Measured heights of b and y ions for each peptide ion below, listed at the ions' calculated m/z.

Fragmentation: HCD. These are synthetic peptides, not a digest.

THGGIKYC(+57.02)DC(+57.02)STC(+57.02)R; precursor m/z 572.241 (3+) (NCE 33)
175.119[18] = y1
239.114[69] = b2
296.135[5] = b3
335.150[6] = y2
342.134[6] = y5++
436.197[11] = y3
459.219[13] = b8++
466.241[6] = b5
479.662[6] = y7++
523.229[27] = y4
625.242[30] = y9++
683.260[42] = y5
710.294[12] = y11++
738.805[100] = y12++
798.287[35] = y6
807.335[7] = y13++
917.430[10] = b8
958.318[39] = y7
1121.381[58] = y8

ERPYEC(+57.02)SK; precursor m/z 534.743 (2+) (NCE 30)
147.113[42] = y1
234.145[41] = y2
286.151[40] = b2
392.171[17] = y6++
394.175[35] = y3
470.221[100] = y7++
523.218[8] = y4
546.267[16] = b4
675.310[60] = b5
783.334[83] = y6
835.340[41] = b6
922.372[53] = b7

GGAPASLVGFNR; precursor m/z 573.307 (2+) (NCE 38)
115.050[4] = b2
175.119[18] = y1
186.087[7] = b3
283.140[9] = b4
289.162[6] = y2
354.177[4] = b5
436.230[8] = y3
441.209[2] = b6
480.767[11] = y9++
493.252[83] = y4
516.285[1] = y10++
544.796[1] = y11++
554.293[1] = b7
592.320[77] = y5
705.404[33] = y6
792.436[100] = y7
863.473[66] = y8
960.526[35] = y9
1031.563[1] = y10

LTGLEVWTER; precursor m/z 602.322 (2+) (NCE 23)
175.119[18] = y1
215.139[100] = b2
272.160[22] = b3
304.162[18] = y2
385.245[18] = b4
405.209[25] = y3
410.203[12] = y6++
514.287[28] = b5
545.780[38] = y9++
591.289[76] = y4
613.356[22] = b6
690.357[62] = y5
819.400[75] = y6
932.484[15] = y7
989.505[82] = y8
1090.553[29] = y9